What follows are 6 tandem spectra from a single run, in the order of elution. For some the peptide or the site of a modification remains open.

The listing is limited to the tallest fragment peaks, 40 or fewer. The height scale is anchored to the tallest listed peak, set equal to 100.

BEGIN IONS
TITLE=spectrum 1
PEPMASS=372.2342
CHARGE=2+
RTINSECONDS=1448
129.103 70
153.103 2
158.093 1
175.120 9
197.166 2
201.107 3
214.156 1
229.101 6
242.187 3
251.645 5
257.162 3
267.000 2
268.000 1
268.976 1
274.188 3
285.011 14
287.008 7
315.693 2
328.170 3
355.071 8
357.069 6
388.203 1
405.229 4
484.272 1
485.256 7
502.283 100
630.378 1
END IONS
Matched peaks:
ion	m/z
y1 +R	175.12
y2 +V	274.19
y3 +M	405.23
y4 +P	502.28
y4²⁺	251.65
y5 +K	630.38
y5²⁺	315.69
b2 +IK	242.19
y1-NH3	158.09
y2-NH3	257.16
y3-NH3	388.20
y4-H2O	484.27
y4-NH3	485.26
internal PM-CO	201.11
internal PM	229.10
internal PMV	328.17
Likeliest peptide: IKPMVR
Estimated confidence: 99%
Molecular formula: C33H62N10O7S

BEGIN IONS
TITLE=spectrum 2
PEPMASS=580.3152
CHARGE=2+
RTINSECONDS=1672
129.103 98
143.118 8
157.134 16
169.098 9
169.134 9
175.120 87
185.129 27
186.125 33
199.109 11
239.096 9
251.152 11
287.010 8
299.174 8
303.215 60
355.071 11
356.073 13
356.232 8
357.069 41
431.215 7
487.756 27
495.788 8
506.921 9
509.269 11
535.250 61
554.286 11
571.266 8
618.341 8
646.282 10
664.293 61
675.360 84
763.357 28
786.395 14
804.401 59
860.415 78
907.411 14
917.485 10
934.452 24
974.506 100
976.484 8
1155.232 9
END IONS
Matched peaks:
ion	m/z
y1 +R	175.12
y2 +K	303.22
y4 +WE	618.34
y5 +G	675.36
y6 +E	804.40
y7 +L	917.49
y8 +G	974.51
y8²⁺	487.76
b2 +GK	186.13
b4 +GL	356.23
y6-H2O	786.40
b2-NH3	169.10
Likeliest peptide: GKGLEGWEKR
Estimated confidence: 99%
Molecular formula: C51H82N16O15

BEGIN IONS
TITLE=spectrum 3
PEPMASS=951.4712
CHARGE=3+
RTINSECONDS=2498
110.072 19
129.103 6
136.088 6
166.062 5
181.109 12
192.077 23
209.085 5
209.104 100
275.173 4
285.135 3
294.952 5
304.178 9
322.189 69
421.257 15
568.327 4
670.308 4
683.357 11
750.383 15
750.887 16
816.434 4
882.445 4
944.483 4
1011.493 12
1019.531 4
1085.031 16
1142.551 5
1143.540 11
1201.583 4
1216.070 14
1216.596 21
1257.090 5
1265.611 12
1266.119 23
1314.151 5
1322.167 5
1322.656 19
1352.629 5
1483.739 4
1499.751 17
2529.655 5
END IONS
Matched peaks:
ion	m/z
y3 +AGK	275.17
y7	816.43
y8 +Q	944.48
y10 +EQ	1201.58
y13 +GIQ	1499.75
y13²⁺	750.38
y18²⁺	1011.49
y19²⁺ +F	1085.03
y20²⁺ +D	1142.55
y21²⁺ +F	1216.07
y22²⁺ +V	1265.61
y23²⁺ +I	1322.17
b2 +AH	209.10
b3 +I	322.19
b4 +V	421.26
b5 +F	568.33
b6 +D	683.36
b12	1352.63
y1-H2O	129.10
y22-NH3²⁺	1257.09
b3-H2O	304.18
b21-NH3²⁺	1216.60
a2	181.11
internal FH	285.14
immonium H	110.07
y13²⁺ isotope	750.89
y22²⁺ isotope	1266.12
Likeliest peptide: AHIVFDFHQAADGIQEQQRQEQAGK as its M+1 isotope
Estimated confidence: 90%
Molecular formula: C123H187N39O40

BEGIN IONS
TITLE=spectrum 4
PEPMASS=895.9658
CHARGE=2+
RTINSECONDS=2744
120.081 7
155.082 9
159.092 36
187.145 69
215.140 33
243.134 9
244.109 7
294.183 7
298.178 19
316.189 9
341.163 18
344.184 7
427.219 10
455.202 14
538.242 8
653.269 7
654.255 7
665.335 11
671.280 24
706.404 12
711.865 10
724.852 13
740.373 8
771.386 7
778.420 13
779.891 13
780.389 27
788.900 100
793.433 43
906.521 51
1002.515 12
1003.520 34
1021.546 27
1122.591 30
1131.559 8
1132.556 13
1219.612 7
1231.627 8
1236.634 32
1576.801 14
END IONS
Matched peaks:
ion	m/z
y2 +FK	294.18
y6	706.40
y7 +S	793.43
y8 +I	906.52
y9 +D	1021.55
y10 +T	1122.59
y11 +N	1236.63
y12²⁺ +W	711.87
y13²⁺ +G	740.37
y14 +P	1576.80
y14²⁺	788.90
b2 +TL	215.14
y11-NH3	1219.61
y14-H2O²⁺	779.89
y14-NH3²⁺	780.39
a2	187.15
internal PG	155.08
internal GW	244.11
internal PGW	341.16
internal PGWN	455.20
internal PGWNTD	671.28
immonium F	120.08
immonium W	159.09
Likeliest peptide: TLPGWNTDISNARAFK
Estimated confidence: 99%
Molecular formula: C80H123N23O24

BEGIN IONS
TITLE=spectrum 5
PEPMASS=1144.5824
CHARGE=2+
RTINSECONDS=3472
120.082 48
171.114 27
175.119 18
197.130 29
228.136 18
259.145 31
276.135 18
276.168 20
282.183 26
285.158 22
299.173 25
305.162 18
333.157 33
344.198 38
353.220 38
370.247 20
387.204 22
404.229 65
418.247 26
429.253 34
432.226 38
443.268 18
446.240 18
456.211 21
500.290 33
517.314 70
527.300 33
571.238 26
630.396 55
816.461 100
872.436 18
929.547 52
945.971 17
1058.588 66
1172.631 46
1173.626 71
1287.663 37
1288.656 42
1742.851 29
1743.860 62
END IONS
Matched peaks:
ion	m/z
y1 +R	175.12
y2 +T	276.17
y3 +Q	404.23
y4 +L	517.31
y5 +L	630.40
y7 +GE	816.46
y8 +I	929.55
y9 +E	1058.59
y10 +N	1172.63
y11 +D	1287.66
y15	1743.86
y16²⁺ +F	945.97
y2-NH3	259.15
y3-NH3	387.20
y4-NH3	500.29
b6-H2O	527.30
internal GI	171.11
internal GIG	228.14
internal GAF	276.14
internal GIGA	299.17
immonium F	120.08
y11 isotope	1288.66
Likeliest peptide: VGIGAFPTEQ(+0.98)DNEIGELLQTR
Estimated confidence: 50%
Not ruled out: VGIGAFPTEQDN(+0.98)EIGELLQTR (40%)
The fragments leave the site open.

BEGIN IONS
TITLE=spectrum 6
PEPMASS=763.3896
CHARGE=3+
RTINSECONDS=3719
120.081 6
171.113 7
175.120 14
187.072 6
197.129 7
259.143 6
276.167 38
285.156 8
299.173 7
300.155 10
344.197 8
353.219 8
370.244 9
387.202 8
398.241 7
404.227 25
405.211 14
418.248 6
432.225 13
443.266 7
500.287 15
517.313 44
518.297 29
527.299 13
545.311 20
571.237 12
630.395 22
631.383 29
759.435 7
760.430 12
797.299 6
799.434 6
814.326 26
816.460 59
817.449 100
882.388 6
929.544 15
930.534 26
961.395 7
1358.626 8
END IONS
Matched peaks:
ion	m/z
y1 +R	175.12
y2 +T	276.17
y3 +Q	404.23
y4 +L	517.31
y5 +L	630.40
y6 +E	759.44
y7 +G	816.46
y8 +I	929.54
b5	398.24
b6 +F	545.31
b13	1358.63
y2-NH3	259.14
y3-NH3	387.20
y4-NH3	500.29
y7-NH3	799.43
b6-H2O	527.30
a5	370.24
internal GI	171.11
internal GE	187.07
internal GIGA	299.17
internal EIG	300.16
internal PTEQD	571.24
immonium F	120.08
Likeliest peptide: VGIGAFPTEQDNEIGELLQTR as its M+1 isotope
Estimated confidence: 40%
Not ruled out: VGIGAFPTEQDNEIGELLQ(+0.98)TR (20%); VGIGAFPTEQDN(+0.98)EIGELLQTR (15%); VGIGAFPTEQ(+0.98)DNEIGELLQTR (10%)

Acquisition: In terms of species, the sample is from Homo sapiens. Proteins were cut into peptides with trypsin. The spectra were recorded with HCD fragmentation.